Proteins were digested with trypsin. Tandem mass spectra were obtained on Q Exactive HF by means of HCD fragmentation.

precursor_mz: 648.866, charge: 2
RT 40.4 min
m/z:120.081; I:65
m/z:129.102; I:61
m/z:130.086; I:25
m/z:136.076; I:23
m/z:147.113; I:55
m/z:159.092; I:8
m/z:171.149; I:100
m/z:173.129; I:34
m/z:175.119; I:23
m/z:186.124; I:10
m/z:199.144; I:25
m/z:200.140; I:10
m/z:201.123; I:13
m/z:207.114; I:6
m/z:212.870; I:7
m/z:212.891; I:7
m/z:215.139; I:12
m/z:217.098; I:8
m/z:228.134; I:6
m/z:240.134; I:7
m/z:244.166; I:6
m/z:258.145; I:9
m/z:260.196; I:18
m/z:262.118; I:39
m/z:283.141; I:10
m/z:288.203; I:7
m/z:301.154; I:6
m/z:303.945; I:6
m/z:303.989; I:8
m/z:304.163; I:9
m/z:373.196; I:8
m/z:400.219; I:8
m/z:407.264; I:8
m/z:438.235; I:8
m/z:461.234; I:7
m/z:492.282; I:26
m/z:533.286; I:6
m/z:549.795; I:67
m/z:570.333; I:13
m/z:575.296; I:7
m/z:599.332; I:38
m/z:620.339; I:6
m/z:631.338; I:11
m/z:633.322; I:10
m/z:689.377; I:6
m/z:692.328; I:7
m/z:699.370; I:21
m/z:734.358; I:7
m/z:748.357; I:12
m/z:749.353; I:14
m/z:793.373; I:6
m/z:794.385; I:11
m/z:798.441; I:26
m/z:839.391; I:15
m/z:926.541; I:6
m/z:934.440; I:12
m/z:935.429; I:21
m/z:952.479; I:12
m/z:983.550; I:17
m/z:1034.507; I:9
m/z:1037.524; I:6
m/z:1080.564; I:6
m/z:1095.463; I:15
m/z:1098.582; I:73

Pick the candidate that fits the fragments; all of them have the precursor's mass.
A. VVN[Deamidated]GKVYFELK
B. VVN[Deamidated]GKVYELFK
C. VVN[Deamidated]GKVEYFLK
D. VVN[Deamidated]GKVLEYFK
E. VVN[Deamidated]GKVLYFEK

Answer C: VVN[Deamidated]GKVEYFLK. Ion types: b and y; matched: 12 for A, 11 for B, 14 for C, 10 for D and 10 for E.

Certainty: 0.99
Fragment annotation: imm F at 120.081 | y_1-H2O at 129.102 | y_1-NH3 at 130.086 | imm Y at 136.076 | y_1 at 147.113 | a_2 at 171.149 | internal GK at 186.124 | b_2 at 199.144 | y_2 at 260.196 | internal VN[Deamidated]GK at 400.219 | y_3 at 407.264 | y_8^2+ at 492.282 | y_9^2+ at 549.795 | y_4 at 570.333 | y_10^2+ at 599.332 | y_5 at 699.370 | y_6 at 798.441 | y_7 at 926.541 | y_8 at 983.550 | b_9 at 1037.524 | y_9-H2O at 1080.564 | y_9 at 1098.582